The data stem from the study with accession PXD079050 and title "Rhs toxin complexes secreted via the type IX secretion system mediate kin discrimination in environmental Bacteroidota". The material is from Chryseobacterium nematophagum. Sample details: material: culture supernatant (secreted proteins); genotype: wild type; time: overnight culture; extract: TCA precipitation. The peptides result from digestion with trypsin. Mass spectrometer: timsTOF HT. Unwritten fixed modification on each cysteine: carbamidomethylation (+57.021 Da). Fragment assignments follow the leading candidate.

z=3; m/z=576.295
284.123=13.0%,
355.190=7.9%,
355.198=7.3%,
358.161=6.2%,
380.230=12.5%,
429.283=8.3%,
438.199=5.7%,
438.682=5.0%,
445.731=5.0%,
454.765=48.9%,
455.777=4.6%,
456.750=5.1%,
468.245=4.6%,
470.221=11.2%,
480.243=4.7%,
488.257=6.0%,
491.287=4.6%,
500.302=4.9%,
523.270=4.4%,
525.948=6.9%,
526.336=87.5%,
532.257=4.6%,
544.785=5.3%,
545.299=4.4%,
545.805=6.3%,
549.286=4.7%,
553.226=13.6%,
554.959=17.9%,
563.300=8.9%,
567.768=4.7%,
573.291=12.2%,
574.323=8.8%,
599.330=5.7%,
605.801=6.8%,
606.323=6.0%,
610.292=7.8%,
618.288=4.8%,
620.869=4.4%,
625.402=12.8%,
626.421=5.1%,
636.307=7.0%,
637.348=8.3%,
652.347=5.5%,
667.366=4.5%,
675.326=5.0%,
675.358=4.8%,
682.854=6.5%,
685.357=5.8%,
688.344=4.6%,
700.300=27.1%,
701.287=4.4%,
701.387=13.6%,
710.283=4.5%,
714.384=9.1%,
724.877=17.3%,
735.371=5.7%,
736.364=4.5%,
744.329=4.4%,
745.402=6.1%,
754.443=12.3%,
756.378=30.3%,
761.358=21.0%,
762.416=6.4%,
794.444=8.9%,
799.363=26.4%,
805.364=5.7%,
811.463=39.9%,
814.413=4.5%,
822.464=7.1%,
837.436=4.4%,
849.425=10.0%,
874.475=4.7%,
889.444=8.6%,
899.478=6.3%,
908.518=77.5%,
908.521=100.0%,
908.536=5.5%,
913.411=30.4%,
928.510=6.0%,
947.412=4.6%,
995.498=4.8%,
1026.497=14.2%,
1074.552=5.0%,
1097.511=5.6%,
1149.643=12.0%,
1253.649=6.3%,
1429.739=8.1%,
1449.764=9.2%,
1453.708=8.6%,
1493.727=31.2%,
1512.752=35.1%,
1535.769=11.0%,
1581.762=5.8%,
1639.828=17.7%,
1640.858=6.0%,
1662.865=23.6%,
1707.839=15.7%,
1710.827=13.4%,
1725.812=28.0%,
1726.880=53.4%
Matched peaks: [(438.199, "y4"), (553.226, "y5"), (700.300, "y6"), (799.363, "y7"), (913.411, "y8"), (1026.497, "y9"), (1253.649, "y11"), (756.378, "y13++"), (1639.828, "y14"), (573.291, "b5"), (701.387, "b6"), (928.510, "b8"), (735.371, "y7-CH4SO"), (682.854, "y12-H2O++"), (1493.727, "y13-H2O"), (554.959, "precursor-CH4SO+++"), (1726.880, "precursor")]
ID: SKEEVKINVFDM[+15.9949]SGK [confident]
Mods: oxidation on M12
Molecular formula: C74H123N19O26S
Monoisotopic mass: 1725.8607 Da
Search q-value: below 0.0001
Measured neutral mass: 1725.863 Da